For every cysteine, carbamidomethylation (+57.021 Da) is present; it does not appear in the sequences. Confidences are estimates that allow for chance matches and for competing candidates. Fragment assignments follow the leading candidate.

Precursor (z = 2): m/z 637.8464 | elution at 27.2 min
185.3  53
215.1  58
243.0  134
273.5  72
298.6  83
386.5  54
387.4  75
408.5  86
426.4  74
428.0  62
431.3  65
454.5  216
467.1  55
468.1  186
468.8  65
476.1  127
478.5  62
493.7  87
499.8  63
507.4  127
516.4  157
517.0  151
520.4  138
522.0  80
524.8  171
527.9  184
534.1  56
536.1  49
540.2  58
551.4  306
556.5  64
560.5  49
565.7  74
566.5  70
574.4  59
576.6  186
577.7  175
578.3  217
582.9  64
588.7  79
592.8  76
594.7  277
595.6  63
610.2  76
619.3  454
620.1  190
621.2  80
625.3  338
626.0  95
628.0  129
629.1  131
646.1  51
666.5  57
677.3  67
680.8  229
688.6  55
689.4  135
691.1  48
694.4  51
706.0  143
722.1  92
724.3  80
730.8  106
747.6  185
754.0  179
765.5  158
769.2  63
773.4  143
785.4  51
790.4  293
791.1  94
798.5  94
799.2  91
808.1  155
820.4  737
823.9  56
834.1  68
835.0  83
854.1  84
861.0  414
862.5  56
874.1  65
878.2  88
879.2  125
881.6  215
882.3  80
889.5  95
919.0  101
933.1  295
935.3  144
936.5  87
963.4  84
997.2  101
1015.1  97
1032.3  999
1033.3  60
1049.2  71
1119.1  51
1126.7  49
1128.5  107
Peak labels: 215.1: a2, 243.0: b2, 467.1: y8++, 476.1: y4, 820.4: y7, 1032.3: y9, 1033.3: y9 M+1, 1128.5: b10
Candidates, best first: {"LEVINETESLK": "confident, 99%"}
Elemental formula: C55H95N13O21
Calculated mass: 1273.6765 Da
Error: +1.3 ppm
Share of listed intensity explained: 17%
Cleavages seen: 5 of 10
Protein's organism: Trichococcus patagoniensis
Observed mass: 1273.678 Da
Residues whose order the peaks leave open: L1-E2, N5-T7, E8-L10

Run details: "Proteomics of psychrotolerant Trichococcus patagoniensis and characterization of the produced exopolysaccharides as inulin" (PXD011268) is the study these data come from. The sample was obtained from Trichococcus patagoniensis. Experimental condition: strain: DSM 18806T; material: cells; treatment: growth at 30 °C; extract: French press lysate, in-gel tryptic digest; fraction: gel slice a. Proteolytic enzyme: trypsin. Peptides were fragmented with CID and the spectra were recorded on LTQ Orbitrap. MS2 resolution: low (0.5 m/z tolerance).